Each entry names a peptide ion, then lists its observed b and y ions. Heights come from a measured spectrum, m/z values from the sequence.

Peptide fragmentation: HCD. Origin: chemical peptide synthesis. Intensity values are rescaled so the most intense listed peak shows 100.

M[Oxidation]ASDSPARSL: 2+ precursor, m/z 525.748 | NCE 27
(132.10 1.21) y1, (219.08 60.89) b2,
(272.17 11.80) y5^2+, (306.11 10.30) b3,
(315.68 1.94) y6^2+, (375.24 3.93) y3,
(416.68 3.00) b8^2+, (421.14 8.97) b4,
(446.27 5.06) y4, (460.20 5.01) b9^2+,
(508.17 5.53) b5, (543.32 54.64) y5,
(630.36 47.97) y6, (745.38 42.21) y7,
(832.42 100.00) y8, (903.45 20.91) y9

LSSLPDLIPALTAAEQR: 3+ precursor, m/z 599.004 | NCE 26
(175.12 9.79) y1, (201.12 30.64) b2,
(288.16 3.49) b3, (303.18 6.11) y2,
(338.17 3.14) y6^2+, (432.22 6.03) y3,
(478.76 100.00) y9^2+, (503.26 26.64) y4,
(574.29 34.03) y5, (613.32 6.32) b6,
(675.34 44.41) y6, (726.40 24.94) b7,
(788.43 18.62) y7, (839.49 11.92) b8,
(859.46 10.97) y8, (956.52 63.09) y9,
(1007.58 9.86) b10

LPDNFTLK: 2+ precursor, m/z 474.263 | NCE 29
(147.11 7.75) y1, (211.14 5.09) b2,
(260.20 1.51) y2, (326.17 0.87) b3,
(361.24 0.87) y3, (417.72 100.00) y7^2+,
(508.31 1.42) y4, (622.36 5.21) y5,
(688.33 1.40) b6, (737.38 16.89) y6,
(801.41 1.34) b7, (834.44 30.71) y7

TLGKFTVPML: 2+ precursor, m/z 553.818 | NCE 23
(132.10 27.20) y1, (215.14 20.48) b2,
(263.14 3.87) y2, (360.20 100.00) y3,
(422.75 41.38) b8^2+, (488.27 8.03) b9^2+,
(747.44 91.99) b7, (892.50 48.34) y8,
(975.53 29.76) b9